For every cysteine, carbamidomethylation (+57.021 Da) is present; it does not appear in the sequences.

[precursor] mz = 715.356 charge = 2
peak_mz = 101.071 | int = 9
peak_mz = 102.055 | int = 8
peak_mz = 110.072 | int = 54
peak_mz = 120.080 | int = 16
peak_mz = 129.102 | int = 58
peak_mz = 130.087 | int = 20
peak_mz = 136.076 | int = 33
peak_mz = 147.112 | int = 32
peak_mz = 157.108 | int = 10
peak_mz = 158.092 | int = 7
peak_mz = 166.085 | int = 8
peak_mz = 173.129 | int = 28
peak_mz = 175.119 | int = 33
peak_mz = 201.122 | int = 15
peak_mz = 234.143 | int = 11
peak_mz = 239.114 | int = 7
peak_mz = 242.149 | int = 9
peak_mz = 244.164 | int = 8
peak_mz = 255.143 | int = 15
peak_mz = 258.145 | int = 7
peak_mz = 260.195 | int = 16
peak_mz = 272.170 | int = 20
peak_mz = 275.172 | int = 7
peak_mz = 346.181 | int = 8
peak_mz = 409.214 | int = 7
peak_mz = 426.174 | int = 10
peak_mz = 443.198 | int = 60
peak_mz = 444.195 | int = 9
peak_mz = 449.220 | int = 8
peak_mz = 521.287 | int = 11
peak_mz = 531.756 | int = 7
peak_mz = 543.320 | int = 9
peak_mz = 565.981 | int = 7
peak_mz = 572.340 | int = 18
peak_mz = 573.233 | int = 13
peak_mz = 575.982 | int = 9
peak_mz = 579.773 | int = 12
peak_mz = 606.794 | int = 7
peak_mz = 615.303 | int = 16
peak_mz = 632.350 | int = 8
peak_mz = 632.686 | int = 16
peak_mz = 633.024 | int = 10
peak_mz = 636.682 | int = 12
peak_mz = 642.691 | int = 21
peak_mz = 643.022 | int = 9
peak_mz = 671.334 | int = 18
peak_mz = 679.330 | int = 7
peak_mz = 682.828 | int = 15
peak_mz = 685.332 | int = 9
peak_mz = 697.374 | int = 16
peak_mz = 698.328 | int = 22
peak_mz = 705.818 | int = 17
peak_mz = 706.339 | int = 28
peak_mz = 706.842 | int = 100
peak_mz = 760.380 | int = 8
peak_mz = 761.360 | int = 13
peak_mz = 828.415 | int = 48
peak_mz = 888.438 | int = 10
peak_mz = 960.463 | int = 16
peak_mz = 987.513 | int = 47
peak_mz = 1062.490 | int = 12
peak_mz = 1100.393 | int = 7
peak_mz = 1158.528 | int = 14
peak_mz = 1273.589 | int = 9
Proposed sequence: RGNDVAFHFNPR (prob. 99%)
Chemical formula: C63H92N22O17
Monoisotopic mass: 1428.7011 Da
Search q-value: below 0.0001
Source protein: Galectin-3 (Lgals3, P16110)
Protein positions: 165-176
Organism: Mus musculus
Precursor neutral mass: 1428.697 Da
Order taken from the database: G2-D4, F9-N10
Ions assigned: 110.072 -> H immonium; 120.080 -> F immonium; 157.108 -> y1-H2O; 158.092 -> y1-NH3; 175.119 -> y1; 255.143 -> y2-NH3; 272.170 -> y2; 409.214 -> y6++; 426.174 -> b4-NH3; 443.198 -> b4; 449.220 -> b8++; 579.773 -> b10++; 706.339 -> precursor-H2O++; 706.842 -> precursor-NH3++; 760.380 -> b7; 888.438 -> y7; 987.513 -> y8; 1158.528 -> b10; 1273.589 -> y11

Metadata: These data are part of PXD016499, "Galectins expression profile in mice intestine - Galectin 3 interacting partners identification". The origin of the sample is Mus musculus. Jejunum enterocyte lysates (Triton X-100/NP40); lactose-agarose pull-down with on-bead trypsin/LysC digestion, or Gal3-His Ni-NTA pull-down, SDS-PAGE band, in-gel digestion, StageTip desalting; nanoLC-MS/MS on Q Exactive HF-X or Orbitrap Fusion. Conditions of this sample: strain: C57BL/6; material: jejunum enterocytes. Enzyme used for proteolysis: trypsin. MS/MS fragmentation: HCD.